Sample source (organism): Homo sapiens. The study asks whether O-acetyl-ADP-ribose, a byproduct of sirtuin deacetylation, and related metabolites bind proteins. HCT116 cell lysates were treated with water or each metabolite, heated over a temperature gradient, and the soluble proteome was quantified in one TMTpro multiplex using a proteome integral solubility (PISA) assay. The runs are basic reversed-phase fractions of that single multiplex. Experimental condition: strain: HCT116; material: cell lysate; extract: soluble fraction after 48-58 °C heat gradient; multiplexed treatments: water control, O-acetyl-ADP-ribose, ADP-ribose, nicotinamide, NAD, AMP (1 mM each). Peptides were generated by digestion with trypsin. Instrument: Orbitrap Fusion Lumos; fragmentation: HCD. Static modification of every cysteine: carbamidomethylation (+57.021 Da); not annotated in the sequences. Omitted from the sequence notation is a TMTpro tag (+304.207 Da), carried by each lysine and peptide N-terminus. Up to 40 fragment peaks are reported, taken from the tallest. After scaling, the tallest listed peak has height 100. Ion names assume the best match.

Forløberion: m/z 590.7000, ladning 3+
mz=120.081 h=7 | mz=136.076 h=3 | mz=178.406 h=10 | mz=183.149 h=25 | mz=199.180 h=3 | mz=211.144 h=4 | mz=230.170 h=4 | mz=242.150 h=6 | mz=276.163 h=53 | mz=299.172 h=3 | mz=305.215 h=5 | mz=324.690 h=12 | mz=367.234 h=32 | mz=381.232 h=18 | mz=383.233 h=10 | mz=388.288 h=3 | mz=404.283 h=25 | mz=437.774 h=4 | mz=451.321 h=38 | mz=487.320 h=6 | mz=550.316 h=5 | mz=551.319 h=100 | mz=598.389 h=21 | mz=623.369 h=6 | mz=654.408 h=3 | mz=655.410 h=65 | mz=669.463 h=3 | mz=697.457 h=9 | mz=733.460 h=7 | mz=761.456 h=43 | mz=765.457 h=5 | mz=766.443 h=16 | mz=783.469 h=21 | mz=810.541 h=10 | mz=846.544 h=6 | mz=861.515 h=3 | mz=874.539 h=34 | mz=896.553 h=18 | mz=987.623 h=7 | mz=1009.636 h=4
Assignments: imm(F) 120.081, int. PL-CO 183.149, int. PL 211.144, int. IQ 242.150, int. IQG 299.172, tag ion 305.215, b1 404.283, y1 451.321, b2-CH4SO 487.320, b2 551.319, y2 598.389, y3 655.410, b4-CH4SO 697.457, a4 733.460, b4 761.456, y4-H2O 765.457, y4-NH3 766.443, y4 783.469, b5-CH4SO 810.541, a5 846.544, b5 874.539, y5 896.553, b6 987.623, y6 1009.636
Top candidate: VM[+15.9949]PLIIQGFK
Match probability: 0.99
Modified residues: oxidation on M2
Molecular formula: C71[13C]14H142N14[15N]4O19S
Precursor mass error: +0.6 ppm
Intensity explained: 74%
Neutral mass: 1769.078 Da
Order taken from the database: P3-L4